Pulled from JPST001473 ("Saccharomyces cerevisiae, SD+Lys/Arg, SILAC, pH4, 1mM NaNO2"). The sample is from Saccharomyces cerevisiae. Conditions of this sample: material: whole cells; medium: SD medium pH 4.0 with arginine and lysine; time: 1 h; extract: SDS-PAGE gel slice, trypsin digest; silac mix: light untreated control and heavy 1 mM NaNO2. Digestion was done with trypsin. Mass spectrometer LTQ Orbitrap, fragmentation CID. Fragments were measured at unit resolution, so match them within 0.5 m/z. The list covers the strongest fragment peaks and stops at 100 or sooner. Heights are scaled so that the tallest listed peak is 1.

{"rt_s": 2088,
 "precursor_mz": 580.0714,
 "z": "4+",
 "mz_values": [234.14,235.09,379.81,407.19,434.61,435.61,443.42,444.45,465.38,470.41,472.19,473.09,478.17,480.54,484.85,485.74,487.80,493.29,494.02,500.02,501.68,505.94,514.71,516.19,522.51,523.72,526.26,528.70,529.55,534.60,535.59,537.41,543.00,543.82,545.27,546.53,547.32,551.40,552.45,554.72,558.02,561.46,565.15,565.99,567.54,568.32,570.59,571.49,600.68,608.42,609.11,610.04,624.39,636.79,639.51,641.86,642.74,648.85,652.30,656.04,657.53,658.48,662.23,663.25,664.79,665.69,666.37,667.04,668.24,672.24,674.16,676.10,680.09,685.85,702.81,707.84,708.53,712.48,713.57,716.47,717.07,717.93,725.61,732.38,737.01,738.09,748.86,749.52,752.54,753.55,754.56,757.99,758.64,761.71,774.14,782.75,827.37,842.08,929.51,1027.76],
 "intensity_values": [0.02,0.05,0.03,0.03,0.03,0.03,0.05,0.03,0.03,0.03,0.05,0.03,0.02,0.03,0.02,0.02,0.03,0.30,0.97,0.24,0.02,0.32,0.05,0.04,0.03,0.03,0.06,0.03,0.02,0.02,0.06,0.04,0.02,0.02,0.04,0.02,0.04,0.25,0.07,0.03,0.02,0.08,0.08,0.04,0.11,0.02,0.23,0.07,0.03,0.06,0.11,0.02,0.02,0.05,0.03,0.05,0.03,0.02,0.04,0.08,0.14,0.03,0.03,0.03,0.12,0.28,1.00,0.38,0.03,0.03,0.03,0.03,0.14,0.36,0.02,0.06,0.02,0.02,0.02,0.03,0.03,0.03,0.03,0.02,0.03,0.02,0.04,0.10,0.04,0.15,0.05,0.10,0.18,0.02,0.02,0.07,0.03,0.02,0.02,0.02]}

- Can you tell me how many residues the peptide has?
  19 residues long.

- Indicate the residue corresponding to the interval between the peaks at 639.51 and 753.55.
  Difference 114.04, in line with asparagine (N) (residue mass 114.04).

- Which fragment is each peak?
  y4	526.26
y5	639.51
y6	753.55
y8 2+	494.02
y9 2+	551.40
b10 2+	609.11
b11 2+	666.37
b11-H2O 2+	657.53
y17 3+ or b17 3+	685.85
y6 iso1	754.56

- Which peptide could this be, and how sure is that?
  * DFNQAK[+4.0251]HEEIDTK[+4.0251]NLYVIK[+4.0251] [0.99]

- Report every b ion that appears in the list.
  b10 and b11.

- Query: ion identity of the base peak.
  mz=666.37; ion=b11 2+; description=the first 11 residues (DFNQAKHEEID), charge 2+